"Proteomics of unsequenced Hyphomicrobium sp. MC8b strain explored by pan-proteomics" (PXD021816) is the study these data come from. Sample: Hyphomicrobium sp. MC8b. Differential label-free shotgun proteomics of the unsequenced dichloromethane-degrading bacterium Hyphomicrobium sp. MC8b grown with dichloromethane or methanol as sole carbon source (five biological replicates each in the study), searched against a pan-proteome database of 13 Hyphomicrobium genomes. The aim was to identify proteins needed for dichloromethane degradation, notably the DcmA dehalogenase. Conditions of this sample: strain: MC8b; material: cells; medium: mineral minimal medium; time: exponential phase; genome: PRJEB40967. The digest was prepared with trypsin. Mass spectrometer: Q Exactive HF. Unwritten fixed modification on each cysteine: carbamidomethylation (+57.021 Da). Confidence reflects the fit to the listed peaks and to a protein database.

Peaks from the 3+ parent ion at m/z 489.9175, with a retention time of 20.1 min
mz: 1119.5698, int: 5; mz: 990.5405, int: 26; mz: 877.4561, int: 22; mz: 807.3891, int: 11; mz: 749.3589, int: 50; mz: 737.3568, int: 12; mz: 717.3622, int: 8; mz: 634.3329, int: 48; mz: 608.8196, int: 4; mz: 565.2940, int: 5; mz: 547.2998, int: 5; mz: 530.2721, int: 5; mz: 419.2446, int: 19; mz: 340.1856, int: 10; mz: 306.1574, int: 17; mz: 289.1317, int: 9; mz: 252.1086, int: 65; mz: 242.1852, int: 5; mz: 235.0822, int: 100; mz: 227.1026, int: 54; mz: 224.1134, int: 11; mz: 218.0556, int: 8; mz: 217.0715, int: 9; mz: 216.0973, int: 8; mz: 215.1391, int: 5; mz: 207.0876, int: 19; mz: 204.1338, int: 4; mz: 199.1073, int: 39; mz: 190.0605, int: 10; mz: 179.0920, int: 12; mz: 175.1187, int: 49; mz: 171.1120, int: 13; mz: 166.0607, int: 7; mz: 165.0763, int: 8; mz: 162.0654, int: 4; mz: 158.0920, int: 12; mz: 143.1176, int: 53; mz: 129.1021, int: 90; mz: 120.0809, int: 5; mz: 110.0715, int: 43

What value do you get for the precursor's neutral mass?
Subtract 1.00728 from the m/z and multiply the result by 3: 1466.731 Da.

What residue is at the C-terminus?
The residue is arginine (R).

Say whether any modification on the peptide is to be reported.
None to report.

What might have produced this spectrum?
1. NHPELKDSQIMR (firm)

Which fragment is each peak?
{"235.0822": "b2-NH3", "252.1086": "b2", "227.1026": "int PE", "749.3589": "y6", "175.1187": "y1", "634.3329": "y5", "110.0715": "imm. H", "199.1073": "int PE-CO", "990.5405": "y8", "877.4561": "y7", "419.2446": "y3", "306.1574": "y2", "158.0920": "y1-NH3", "224.1134": "a2", "340.1856": "int PEL", "289.1317": "y2-NH3", "216.0973": "int SQ", "530.2721": "y4-NH3", "1119.5698": "y9", "242.1852": "int LK", "547.2998": "y4", "608.8196": "y10²⁺"}

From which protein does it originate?
Cytoplasmic protein (SAMN04488557_2619, A0A1I7NLX3, Hyphomicrobium facile), residues 117 to 128 (not unique: other genes encoding it, 1).